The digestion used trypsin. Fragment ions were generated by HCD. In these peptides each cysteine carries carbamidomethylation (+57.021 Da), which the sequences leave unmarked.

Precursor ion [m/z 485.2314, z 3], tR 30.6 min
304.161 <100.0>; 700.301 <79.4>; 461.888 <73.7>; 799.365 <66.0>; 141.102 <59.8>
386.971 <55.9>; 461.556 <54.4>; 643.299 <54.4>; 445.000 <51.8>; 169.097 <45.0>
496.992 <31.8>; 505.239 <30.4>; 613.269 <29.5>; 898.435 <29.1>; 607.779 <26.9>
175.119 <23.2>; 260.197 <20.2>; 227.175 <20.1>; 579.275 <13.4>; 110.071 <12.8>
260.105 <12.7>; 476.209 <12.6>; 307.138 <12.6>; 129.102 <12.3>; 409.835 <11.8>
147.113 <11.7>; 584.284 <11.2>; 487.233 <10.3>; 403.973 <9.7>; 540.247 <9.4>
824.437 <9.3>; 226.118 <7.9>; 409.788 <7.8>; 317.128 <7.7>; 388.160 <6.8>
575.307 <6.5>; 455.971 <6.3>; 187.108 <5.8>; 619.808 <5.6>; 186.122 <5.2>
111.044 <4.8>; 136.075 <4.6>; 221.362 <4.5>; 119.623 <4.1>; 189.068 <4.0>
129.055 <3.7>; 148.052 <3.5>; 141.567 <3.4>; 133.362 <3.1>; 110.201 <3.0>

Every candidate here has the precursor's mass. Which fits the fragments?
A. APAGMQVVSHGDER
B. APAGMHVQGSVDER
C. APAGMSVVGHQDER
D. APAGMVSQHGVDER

APAGMQVVSHGDER (A). Matched fragment ions of the b and y series: 12 for A, 6 for B, 6 for C and 6 for D.

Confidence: 99%
Peak annotations:
304.161,y(2)
700.301,y(6)
461.888,y(13)+++ 13C
799.365,y(7)
141.102,a(2)
461.556,y(13)+++
643.299,y(12)++
169.097,b(2)
505.239,y(9)-NH3++
613.269,y(5)
898.435,y(8)
607.779,y(11)++
175.119,y(1)
579.275,y(10)++
110.071,immonium H
260.105,internal MQ
476.209,y(4)
307.138,y(5)++
584.284,internal PAGMQV
226.118,internal PAG
317.128,internal GMQ
187.108,internal VS
189.068,internal GM